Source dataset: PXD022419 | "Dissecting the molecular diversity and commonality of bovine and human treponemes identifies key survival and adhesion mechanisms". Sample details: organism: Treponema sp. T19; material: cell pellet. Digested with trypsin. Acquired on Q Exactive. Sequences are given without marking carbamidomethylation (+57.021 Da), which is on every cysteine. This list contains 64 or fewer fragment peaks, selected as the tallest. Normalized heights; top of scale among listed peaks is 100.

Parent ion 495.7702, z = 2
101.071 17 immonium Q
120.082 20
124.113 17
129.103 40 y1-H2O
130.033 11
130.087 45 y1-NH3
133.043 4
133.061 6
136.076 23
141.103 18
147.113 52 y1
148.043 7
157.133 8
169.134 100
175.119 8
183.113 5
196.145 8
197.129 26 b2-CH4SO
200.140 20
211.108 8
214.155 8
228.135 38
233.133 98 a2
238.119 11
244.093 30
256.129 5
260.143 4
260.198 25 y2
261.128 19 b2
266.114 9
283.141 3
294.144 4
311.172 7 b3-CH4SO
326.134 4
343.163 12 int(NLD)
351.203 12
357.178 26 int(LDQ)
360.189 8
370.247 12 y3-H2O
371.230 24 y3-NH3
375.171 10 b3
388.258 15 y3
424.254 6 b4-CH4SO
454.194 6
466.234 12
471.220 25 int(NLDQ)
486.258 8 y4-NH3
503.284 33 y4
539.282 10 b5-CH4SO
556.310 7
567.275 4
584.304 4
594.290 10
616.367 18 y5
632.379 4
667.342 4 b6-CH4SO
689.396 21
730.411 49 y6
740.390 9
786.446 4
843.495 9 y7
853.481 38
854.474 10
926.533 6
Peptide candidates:
#1 M(+15.99)LNLDQIK (99%)
Modified residues: oxidation on M1
Error: +4.3 ppm
Share of listed intensity explained: 52%
Cleavages seen: 7 of 7
Observed mass: 989.526 Da
Order taken from the database: none